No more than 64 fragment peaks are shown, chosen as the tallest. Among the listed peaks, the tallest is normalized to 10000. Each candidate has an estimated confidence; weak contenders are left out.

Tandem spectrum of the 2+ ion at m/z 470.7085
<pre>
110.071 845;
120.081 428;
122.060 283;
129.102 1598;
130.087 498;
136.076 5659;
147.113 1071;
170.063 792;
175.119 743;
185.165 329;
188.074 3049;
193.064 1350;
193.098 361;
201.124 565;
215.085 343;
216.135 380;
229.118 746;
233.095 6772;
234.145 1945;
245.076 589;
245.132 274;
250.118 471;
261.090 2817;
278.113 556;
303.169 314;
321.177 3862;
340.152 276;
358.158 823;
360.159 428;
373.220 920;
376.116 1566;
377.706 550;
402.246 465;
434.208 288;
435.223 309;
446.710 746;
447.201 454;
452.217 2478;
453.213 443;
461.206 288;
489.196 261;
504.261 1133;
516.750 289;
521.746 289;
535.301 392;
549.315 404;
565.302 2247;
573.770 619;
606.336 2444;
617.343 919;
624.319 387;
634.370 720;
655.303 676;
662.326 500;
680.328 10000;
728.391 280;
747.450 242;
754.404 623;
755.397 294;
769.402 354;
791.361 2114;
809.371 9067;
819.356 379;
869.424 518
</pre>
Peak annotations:
129.102: y1-H2O
130.087: y1-NH3
147.113: y1
201.124: internal-DL-CO
216.135: y2-H2O
229.118: internal-DL
233.095: a2
234.145: y2
245.076: internal-ED
245.132: internal-LM
261.090: b2
303.169: y3-H2O
321.177: y3
340.152: internal-EDL-H2O
358.158: internal-EDL
360.159: internal-DLM
376.116: b3
434.208: y4-H2O
452.217: y4
461.206: a4
489.196: b4
565.302: y5
680.328: y6
791.361: y7-H2O
809.371: y7
Potential peptides:
  MEDLMSSK: confident, 99%
Elemental formula: C37H65N9O15S2 | Monoisotopic mass: 939.4042 Da | Error: -1.8 ppm | Matched intensity: 63% | Neutral mass: 939.402 Da | Peptide ends: one end was not made by the enzyme | Stretches of unproven order: none

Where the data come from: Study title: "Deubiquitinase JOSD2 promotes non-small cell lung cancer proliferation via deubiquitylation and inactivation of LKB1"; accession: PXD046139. The analysed material came from Homo sapiens. The study asks how the deubiquitinase JOSD2 promotes non-small cell lung cancer growth, and it identifies LKB1 as a substrate whose kinase activity JOSD2 suppresses. Sample conditions: material: cell lysate affinity pull-down. Proteins were digested with trypsin. The peptide ions were fragmented by HCD; the mass spectrometer was Q Exactive Plus.